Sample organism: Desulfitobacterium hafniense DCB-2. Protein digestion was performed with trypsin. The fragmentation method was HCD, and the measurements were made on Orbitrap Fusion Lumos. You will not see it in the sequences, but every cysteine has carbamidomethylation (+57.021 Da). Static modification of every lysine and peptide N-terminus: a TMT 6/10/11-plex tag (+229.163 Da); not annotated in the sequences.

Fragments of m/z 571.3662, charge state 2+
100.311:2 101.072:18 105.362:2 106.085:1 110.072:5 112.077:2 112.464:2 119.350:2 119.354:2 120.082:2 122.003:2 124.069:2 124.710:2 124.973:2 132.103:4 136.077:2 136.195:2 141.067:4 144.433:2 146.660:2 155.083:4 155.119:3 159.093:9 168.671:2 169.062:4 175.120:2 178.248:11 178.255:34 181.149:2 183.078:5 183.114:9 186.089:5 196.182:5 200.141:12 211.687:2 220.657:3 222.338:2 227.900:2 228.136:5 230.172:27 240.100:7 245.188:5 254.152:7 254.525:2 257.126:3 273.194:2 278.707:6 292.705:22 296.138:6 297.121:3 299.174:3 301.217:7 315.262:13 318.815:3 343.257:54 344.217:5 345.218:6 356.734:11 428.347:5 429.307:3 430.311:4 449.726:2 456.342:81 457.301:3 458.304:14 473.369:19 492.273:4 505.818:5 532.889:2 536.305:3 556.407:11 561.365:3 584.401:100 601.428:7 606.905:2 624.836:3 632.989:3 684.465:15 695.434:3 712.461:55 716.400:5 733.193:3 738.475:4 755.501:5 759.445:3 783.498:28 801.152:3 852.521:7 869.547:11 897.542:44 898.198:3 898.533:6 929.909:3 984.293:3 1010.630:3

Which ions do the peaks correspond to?
y1 132.103; y2 245.188; b1 343.257; b2 456.342; b3 584.401; b4 712.461; b5 783.498; b6 897.542; b7 1010.630; b4-NH3 695.434; a1 315.262; a2 428.347; a3 556.407; a4 684.465; a5 755.501; a6 869.547; AN internal 186.089; NL-CO internal 200.141; NL internal 228.136; QQ internal 257.126; ANL internal 299.174; imm Q 101.072; cleaved tag 230.172

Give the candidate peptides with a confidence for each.
LLQQANLL 0.99

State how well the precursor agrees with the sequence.
Taking 571.3608 as the calculated m/z, the error equals +9.5 ppm.

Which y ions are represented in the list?
y1 and y2.

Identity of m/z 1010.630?
The peak at m/z 1010.630 comes from b7, that is, the first 7 residues (LLQQANL), charge 1+.

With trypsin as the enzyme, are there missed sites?
No, none.